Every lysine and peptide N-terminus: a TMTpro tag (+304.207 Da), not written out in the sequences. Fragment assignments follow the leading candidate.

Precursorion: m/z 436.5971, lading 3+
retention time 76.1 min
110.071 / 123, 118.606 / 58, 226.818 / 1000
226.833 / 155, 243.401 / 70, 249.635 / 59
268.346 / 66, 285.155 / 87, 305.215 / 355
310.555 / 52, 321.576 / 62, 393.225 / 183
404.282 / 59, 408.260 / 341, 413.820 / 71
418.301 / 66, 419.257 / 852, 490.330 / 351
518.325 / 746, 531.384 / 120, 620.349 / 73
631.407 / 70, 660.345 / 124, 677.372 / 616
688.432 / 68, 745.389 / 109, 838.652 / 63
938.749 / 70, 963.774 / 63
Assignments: 393.23: y3 | 620.35: y5 | 677.37: y6 | 419.26: b1 | 518.33: b2 | 631.41: b3 | 688.43: b4 | 660.35: y6-17 | 490.33: a2 | 285.16: int. IGN | 305.22: intact tag
Suggested sequence: NVIGNIFAR (confident, 99%)
Mods: only the fixed ones
Chemical formula: C53[13C]7H99N15[15N]2O15
Theoretical neutral mass: 1306.7682 Da
Matched intensity: 57%
Cleavages seen: 5 of 8
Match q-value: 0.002
Stretches of unproven order: N5-I6, F7-R9

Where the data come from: Cleavage enzyme: trypsin. Instrument: Orbitrap Fusion Lumos.